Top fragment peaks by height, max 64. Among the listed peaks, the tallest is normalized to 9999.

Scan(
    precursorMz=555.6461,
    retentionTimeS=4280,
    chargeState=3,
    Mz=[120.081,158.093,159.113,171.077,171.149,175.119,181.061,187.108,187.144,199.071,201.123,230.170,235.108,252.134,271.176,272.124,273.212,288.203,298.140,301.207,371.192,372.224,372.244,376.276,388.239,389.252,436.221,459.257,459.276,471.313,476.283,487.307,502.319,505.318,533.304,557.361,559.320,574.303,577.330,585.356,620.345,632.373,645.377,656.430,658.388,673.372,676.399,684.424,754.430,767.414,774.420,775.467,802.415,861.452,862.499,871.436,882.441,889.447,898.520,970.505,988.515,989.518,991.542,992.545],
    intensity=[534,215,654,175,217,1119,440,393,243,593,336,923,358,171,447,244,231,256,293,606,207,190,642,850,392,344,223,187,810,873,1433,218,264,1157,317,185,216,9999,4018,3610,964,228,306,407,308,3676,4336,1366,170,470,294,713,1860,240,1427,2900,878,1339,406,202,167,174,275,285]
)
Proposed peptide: [+229.1629]-AAVNVVDFDEK[+229.1629] [99%]
PTMs: a TMT 6/10/11-plex tag on the N-terminus and a TMT 6/10/11-plex tag on K11 | Theoretical neutral mass: 1663.9187 Da | Precursor mass error: -1.3 ppm | Bonds covered: 10 of 10 | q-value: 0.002 | Source protein: Supernumerary limbs, isoform B (slmb, A0A0B4KHK1)
Identified fragments:
585.356 b4
684.424 b5
505.318 y2
620.345 y3
230.170 tag ion
882.441 y5
471.313 b3
376.276 y1
372.244 b2
301.207 b1
120.081 imm(F)
767.414 y4
656.430 a5
898.520 b7
273.212 a1
487.307 y2-H2O
557.361 a4

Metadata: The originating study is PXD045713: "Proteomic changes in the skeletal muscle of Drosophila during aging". Material from Drosophila melanogaster was analysed. Recorded for this sample: run type: fraction series; strain: w1118; material: thorax (skeletal muscle), male; mixed conditions: age 1 week and 8 weeks; fraction: 13. Digestion was done with trypsin. MS instrument: Orbitrap Fusion | fragmentation: HCD.